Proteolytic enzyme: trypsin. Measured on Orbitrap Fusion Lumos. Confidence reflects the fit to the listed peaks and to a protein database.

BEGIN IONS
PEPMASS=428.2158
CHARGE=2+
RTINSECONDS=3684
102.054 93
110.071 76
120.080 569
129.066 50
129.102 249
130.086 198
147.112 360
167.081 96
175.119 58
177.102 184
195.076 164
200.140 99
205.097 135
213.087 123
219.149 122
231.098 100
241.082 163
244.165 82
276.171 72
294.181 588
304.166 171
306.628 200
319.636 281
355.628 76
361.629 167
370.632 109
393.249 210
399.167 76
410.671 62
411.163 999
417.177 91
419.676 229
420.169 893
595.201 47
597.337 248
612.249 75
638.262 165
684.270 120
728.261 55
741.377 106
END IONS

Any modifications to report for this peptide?
Modifications to report: none.

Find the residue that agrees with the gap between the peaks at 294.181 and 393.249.
A residue mass of 99.068, that of valine (V), matches the observed gap of 99.068.

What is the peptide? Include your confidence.
EEGFVFK
Match probability: 99%

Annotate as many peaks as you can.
{"a1": 102.054, "imm F": 120.080, "y1-18": 129.102, "y1-17": 130.086, "y1": 147.112, "a2": 231.098, "b2-18": 241.082, "y2-18": 276.171, "y2": 294.181, "internal GFV": 304.166, "y3": 393.249, "y5": 597.337}

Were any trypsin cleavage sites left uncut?
Missed cleavages: none.

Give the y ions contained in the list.
y1, y2, y3 and y5.

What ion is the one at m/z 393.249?
Peak m/z 393.249 -> y3: the last 3 residues (VFK), charge 1+.

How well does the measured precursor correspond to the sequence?
The error is -0.4 ppm relative to the theoretical m/z of 428.2160.